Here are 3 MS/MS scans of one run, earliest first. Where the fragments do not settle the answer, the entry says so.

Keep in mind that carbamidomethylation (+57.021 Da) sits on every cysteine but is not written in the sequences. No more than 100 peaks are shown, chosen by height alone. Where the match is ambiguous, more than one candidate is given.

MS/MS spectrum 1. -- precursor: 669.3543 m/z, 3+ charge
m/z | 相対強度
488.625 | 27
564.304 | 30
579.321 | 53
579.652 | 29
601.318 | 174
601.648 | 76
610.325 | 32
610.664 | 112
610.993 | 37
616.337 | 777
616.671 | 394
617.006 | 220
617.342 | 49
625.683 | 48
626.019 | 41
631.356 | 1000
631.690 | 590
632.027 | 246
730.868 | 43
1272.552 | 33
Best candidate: not identified

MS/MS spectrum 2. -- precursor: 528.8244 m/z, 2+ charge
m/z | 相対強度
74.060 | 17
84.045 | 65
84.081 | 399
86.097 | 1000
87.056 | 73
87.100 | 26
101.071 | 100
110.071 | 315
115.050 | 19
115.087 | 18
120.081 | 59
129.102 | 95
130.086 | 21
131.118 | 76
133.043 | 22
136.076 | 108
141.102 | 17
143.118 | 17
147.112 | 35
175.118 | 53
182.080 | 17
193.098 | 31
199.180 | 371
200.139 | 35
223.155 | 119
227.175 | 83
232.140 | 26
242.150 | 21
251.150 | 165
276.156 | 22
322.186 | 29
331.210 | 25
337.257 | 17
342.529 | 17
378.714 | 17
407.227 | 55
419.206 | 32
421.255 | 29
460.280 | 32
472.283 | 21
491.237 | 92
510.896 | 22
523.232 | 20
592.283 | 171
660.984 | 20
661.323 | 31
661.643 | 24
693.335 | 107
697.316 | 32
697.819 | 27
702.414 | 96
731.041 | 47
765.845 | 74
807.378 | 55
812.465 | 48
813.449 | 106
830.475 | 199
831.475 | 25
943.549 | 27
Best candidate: LLQK(+114.04)ALEK
Confidence in the match: favoured
Competing matches: IIQK(+114.04)ALEK (outside chance)
Mass alone cannot separate the I and L versions.
Peak assignments under the best match:
84.045	imm(E-H2O)
84.081	imm(K-NH3)
86.097	imm(L/I)
87.100	imm(L/I) isotope
101.071	imm(Q)
129.102	y1-H2O
130.086	y1-NH3
147.112	y1
199.180	a2
227.175	b2
242.150	int LQ
276.156	y2
407.227	y6-NH3++
460.280	y4
472.283	y7++
702.414	y5
812.465	y6-H2O
813.449	y6-NH3
830.475	y6
831.475	y6 isotope
943.549	y7

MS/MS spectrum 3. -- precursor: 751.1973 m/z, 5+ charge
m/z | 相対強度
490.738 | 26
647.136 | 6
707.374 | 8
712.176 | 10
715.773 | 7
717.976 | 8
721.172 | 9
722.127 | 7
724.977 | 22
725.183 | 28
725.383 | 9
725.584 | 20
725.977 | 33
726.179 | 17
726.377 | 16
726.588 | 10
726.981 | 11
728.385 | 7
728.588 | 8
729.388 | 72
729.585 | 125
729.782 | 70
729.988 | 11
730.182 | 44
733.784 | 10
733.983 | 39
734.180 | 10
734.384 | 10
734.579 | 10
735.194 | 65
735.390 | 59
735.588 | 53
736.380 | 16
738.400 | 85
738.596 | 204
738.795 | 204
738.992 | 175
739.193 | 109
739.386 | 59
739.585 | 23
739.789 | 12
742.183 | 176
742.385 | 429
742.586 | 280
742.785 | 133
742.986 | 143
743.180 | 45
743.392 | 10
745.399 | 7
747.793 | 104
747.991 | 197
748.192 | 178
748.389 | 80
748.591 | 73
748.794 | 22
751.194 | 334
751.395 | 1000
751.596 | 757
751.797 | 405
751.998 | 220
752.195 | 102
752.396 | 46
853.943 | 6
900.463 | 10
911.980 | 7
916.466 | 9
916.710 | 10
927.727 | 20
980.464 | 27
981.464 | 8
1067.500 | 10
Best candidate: none found

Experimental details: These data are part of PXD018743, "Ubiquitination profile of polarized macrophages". In terms of species, the sample is from Mus musculus. The study profiles protein ubiquitination in mouse macrophages polarized by different stimuli. Macrophages treated with PBS (control), LPS (pro-inflammatory) or IL-4 (alternative stimulation) were subjected to ubiquitin-remnant (K-ε-GG) peptide enrichment and label-free LC-MS/MS, one run per condition. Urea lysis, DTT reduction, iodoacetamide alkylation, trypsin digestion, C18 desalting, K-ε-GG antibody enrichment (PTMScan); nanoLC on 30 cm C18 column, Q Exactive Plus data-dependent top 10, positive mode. Conditions of this sample: material: macrophages; treatment: interleukin-4; extract: K-ε-GG ubiquitin remnant peptide enrichment. The digest was prepared with trypsin. Tandem mass spectra were obtained by HCD.